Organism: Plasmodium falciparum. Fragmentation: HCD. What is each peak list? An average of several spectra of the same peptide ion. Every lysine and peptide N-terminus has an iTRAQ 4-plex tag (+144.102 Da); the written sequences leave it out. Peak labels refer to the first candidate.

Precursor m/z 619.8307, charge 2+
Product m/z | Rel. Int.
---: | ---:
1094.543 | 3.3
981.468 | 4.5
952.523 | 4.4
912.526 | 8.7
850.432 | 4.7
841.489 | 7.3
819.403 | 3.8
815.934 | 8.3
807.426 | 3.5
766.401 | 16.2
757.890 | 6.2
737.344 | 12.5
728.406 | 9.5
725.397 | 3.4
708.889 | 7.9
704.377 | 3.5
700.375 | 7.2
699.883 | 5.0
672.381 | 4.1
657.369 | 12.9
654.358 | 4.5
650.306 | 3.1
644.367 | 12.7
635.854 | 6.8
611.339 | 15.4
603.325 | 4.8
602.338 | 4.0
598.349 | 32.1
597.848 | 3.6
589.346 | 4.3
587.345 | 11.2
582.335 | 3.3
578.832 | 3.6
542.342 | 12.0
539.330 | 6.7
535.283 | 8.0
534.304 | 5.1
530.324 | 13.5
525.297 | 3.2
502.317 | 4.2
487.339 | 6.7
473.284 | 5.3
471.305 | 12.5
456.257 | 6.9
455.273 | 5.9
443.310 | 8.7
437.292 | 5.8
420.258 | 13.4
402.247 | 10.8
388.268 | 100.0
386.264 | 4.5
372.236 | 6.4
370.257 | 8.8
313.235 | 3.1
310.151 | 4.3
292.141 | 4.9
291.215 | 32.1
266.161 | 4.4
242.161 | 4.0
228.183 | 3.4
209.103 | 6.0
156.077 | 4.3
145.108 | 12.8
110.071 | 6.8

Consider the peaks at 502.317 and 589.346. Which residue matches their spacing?
The residue matching the gap of 87.029 is serine (S), residue mass 87.032.

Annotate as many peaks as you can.
291.22 is y1 +K, 420.26 is y2 +E, 535.28 is y3 +D, 650.31 is y4 +D, 737.34 is y5 +S, 850.43 is y6 +I, 981.47 is y7 +M, 502.32 is b3 +LMI, 589.35 is b4 +S, 704.38 is b5 +D, 819.40 is b6 +D, 402.25 is y2-H2O, 145.11 is intact tag

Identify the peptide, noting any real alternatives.
LMISDDEK
Probability correct: 0.99

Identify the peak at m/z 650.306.
That's y4 at m/z 650.306, in other words the last 4 residues (DDEK), charge 1+.

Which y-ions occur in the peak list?
y1, y2, y3, y4, y5, y6 and y7.